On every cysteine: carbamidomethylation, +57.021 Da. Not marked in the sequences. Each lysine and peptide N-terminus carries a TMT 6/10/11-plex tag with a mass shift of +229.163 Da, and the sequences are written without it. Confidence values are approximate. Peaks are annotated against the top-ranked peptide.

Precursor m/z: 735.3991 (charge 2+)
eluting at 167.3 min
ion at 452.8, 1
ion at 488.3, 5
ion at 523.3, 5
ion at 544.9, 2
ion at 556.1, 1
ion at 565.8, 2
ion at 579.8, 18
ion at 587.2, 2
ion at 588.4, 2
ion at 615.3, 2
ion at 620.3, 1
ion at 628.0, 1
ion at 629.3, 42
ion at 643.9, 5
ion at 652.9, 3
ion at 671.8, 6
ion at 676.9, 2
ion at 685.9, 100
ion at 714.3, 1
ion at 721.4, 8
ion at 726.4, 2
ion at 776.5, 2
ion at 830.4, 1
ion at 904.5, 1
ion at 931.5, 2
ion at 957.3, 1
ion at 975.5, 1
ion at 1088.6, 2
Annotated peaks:
b7^2: 488.3
b8^2: 544.9
b10^2: 652.9
b9-NH3^2 or b9-H2O^2: 579.8
p-H2O^2: 726.4
Match: HVNPVQALSEF (confident)
Modifications: only the fixed ones
Calculated mass: 1468.7877 Da
Error: -2.8 ppm
Share of listed intensity explained: 14%
Cleavages seen: 3 of 10
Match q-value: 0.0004
Protein: Catenin alpha-1 (Ctnna1, Q5U302)
Neutral mass: 1468.784 Da
Termini: one end was not made by the enzyme

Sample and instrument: Sampled organism(s): Rattus norvegicus. Sample conditions: strain: Han Wistar (RjHan:WI); time: 12 weeks on diet; diet: CDAA and CSAA animals mixed in one TMT plex. Proteins were subjected to digestion with trypsin. The instrument in this experiment was Orbitrap Fusion Lumos; ions were fragmented by CID. MS2 resolution: low (0.5 m/z tolerance).